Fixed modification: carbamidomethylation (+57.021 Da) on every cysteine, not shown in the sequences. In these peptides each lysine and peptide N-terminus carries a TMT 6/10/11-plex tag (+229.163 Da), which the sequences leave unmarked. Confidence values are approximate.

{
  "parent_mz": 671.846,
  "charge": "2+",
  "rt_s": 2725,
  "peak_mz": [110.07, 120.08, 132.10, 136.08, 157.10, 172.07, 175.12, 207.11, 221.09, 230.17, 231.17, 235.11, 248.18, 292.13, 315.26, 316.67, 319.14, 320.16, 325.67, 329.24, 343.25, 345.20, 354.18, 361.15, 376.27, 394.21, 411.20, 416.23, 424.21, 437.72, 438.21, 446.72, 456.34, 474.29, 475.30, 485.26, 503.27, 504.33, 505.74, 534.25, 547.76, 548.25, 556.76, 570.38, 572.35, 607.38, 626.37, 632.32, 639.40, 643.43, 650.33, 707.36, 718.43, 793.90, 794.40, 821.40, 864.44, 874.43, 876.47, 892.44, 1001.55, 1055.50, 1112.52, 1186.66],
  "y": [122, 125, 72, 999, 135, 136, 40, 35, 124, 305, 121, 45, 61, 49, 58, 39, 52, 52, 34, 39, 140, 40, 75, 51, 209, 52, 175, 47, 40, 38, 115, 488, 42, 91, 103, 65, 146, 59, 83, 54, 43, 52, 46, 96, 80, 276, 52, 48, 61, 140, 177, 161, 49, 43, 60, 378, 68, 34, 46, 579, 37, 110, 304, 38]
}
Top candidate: DASFGNAYGVL [0.99]
Modifications: only the fixed ones; Elemental formula: C58[13C]4H92N13[15N]O19; Monoisotopic mass: 1341.6768 Da; Measured neutral mass: 1341.677 Da; Order taken from the database: none
Assignments:
y1: 132.10
y2: 231.17
b1: 345.20
b2: 416.23
b3: 503.27
b4: 650.33
b5: 707.36
b6: 821.40
b7: 892.44
b8: 1055.50
b9: 1112.52
b3-H2O: 485.26
b4-H2O: 632.32
b7-H2O: 874.43
a7: 864.44
int(GV): 157.10
int(GN): 172.07
int(SF-CO): 207.11
int(YG): 221.09
int(SF): 235.11
int(SFG): 292.13
int(FGN): 319.14
int(YGV): 320.16
imm. F: 120.08
imm. Y: 136.08
whole tag: 230.17

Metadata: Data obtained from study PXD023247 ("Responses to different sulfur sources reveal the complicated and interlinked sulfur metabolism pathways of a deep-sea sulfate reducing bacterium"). Sampled organism(s): Oceanidesulfovibrio marinus. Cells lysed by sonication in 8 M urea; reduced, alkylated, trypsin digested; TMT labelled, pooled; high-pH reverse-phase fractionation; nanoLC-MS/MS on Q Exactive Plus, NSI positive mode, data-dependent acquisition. Sample conditions: run type: fraction series; strain: CS1; material: cells. The proteins had been digested by trypsin. The measurements used Q Exactive Plus as the mass spectrometer and HCD for fragmentation.